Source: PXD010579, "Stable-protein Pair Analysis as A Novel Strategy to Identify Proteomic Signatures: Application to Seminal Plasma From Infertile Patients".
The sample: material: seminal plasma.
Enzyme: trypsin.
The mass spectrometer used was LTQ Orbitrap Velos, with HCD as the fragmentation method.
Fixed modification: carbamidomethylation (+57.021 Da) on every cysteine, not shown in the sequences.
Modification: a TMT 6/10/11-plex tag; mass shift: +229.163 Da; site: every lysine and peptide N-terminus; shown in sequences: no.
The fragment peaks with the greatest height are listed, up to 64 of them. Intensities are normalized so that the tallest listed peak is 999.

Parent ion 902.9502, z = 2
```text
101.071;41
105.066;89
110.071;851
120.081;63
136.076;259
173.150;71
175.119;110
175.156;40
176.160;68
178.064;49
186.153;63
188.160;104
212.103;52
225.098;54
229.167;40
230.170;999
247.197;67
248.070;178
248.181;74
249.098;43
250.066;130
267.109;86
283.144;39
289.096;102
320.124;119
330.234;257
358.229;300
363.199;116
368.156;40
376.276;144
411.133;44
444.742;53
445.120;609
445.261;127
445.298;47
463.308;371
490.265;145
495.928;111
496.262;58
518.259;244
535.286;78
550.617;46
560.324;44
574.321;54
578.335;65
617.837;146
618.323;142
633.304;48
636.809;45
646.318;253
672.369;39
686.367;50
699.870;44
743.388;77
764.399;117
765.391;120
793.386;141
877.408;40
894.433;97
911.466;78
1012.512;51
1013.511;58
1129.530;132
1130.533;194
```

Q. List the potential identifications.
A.
  QCQFTFGEDSK	secure, 99%

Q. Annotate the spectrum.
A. 230.170 = whole tag, 463.308 = y2+, 358.229 = b1+, 330.234 = a1+, 646.318 = b3+, 518.259 = b2+, 490.265 = a2+, 376.276 = y1+, 618.323 = a3+, 793.386 = b4+, 765.391 = a4+, 764.399 = y5+, 894.433 = b5+, 911.466 = y6+, 578.335 = y3+, 120.081 = F immonium, 1013.511 = y7+ M+1, 1012.512 = y7+, 445.298 = y2-H2O+, 560.324 = y3-H2O+, 101.071 = Q immonium, 877.408 = b5-NH3+

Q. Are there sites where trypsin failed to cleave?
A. The peptide contains none.

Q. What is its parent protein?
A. A disintegrin and metalloproteinase with thrombospondin motifs 1 (ADAMTS1, Q9UHI8), residues 487 to 497.